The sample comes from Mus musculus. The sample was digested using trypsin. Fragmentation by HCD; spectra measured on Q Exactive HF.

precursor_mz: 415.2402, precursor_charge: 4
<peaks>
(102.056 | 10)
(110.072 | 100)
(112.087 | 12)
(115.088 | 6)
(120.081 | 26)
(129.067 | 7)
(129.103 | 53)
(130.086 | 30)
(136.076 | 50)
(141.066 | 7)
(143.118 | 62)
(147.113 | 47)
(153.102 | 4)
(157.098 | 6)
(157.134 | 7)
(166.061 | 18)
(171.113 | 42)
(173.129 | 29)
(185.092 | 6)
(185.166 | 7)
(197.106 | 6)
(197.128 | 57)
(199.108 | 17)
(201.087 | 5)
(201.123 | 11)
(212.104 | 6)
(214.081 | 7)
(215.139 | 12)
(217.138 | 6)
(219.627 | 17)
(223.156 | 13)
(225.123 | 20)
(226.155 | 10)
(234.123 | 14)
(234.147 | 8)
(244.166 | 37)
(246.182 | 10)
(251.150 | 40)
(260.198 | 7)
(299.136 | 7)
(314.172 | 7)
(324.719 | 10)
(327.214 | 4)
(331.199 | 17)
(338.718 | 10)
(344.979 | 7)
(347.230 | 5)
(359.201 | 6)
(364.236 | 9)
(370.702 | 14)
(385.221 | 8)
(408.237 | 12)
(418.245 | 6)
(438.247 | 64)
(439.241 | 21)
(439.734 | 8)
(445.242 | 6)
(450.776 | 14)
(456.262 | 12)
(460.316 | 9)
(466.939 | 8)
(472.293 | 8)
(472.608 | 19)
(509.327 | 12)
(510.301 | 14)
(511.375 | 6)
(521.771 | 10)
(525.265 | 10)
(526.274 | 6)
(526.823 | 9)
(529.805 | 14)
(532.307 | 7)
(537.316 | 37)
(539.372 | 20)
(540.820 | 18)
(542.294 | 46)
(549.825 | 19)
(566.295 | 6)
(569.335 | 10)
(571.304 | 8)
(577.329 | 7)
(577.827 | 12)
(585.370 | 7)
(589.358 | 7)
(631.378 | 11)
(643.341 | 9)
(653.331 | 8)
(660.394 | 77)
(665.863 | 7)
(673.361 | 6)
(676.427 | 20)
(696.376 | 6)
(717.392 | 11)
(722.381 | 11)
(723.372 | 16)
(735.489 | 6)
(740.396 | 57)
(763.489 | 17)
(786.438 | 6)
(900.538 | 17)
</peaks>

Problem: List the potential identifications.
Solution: {"ELGRVILHPTPNSPK": "99%"}

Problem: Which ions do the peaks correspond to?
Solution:
| m/z | ion |
|---|---|
| 102.056 | a1 |
| 110.072 | H immonium |
| 112.087 | R-NH3 immonium |
| 129.103 | y1-H2O |
| 130.086 | y1-NH3 |
| 143.118 | LG-CO internal |
| 147.113 | y1 |
| 157.098 | y3-H2O(2+) |
| 171.113 | LG internal |
| 185.092 | SP internal |
| 199.108 | PT internal |
| 212.104 | PN internal |
| 215.139 | a2 |
| 219.627 | b4-H2O(2+) |
| 223.156 | LH-CO internal |
| 225.123 | b2-H2O |
| 226.155 | y2-H2O |
| 244.166 | y2 |
| 251.150 | LH internal |
| 299.136 | PNS internal |
| 314.172 | y3-NH3 |
| 327.214 | LGR internal |
| 331.199 | y3 |
| 364.236 | ILH internal |
| 370.702 | y7(2+) |
| 438.247 | b4-H2O |
| 445.242 | y4 |
| 450.776 | b8-H2O(2+) |
| 456.262 | b4 |
| 472.608 | y13(3+) |
| 510.301 | y14(3+) |
| 525.265 | y5-NH3 |
| 537.316 | b5-H2O |
| 542.294 | y5 |
| 549.825 | b10-H2O(2+) |
| 643.341 | y6 |
| 722.381 | y7-H2O |
| 723.372 | y7-NH3 |
| 740.396 | y7 |
| 763.489 | b7-H2O |
| 900.538 | b8-H2O |

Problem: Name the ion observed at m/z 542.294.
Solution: The identity of the m/z 542.294 peak is y5: the last 5 residues (PNSPK), charge 1+.

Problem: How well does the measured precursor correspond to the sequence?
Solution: The computed m/z is 415.2401; the error is therefore +0.3 ppm.